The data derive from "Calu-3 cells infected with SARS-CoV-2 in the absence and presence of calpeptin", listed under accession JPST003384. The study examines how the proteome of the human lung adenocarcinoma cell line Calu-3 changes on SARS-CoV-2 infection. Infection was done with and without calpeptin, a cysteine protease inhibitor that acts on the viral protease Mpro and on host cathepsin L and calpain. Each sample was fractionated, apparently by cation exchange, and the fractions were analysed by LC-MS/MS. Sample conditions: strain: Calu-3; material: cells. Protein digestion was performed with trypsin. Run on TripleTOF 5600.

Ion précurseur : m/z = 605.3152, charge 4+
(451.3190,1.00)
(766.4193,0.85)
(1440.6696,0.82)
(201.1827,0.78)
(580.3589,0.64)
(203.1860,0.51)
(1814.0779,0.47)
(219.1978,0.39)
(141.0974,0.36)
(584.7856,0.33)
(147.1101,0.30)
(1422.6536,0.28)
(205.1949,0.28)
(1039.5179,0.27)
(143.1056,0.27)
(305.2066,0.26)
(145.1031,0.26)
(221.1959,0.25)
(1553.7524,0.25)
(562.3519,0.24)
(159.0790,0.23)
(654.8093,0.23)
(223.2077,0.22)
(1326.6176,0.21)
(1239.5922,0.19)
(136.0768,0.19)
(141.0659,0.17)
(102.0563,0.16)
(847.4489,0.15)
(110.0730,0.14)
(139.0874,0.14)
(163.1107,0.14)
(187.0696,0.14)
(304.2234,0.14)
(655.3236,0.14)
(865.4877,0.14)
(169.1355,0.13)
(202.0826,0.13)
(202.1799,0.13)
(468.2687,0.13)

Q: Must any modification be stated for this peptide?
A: Yes. Modification list: an iTRAQ 8-plex tag on the N-terminus and an iTRAQ 8-plex tag on K16.

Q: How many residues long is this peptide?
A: 16 residues in total.

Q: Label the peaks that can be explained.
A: 451.32 is y1 +K(itraq8) | 580.36 is y2 +E | 766.42 is y4 +GE | 865.49 is y5 +V | 468.27 is b1 +(itraq8)-Y | 1039.52 is b6 | 584.79 is b7^2 +E | 1239.59 is b8 +A | 1326.62 is b9 +S | 1440.67 is b10 +N | 1553.75 is b11 +L | 562.35 is y2-H2O | 654.81 is b9-H2O^2 | 1422.65 is b10-H2O | 187.07 is int GE | 202.08 is int SN | 102.06 is imm. E | 136.08 is imm. Y

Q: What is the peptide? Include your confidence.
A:
  (itraq8)-YQGRDDEASNLVGEEK(itraq8), very high, 99%

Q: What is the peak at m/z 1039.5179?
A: You are looking at b6 at m/z 1039.5179, which corresponds to the first 6 residues (YQGRDD), charge 1+.

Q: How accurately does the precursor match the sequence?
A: Error +1.4 ppm vs. calculated m/z 605.3144.

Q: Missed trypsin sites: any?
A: Cleavage was missed after R4, for a total of 1.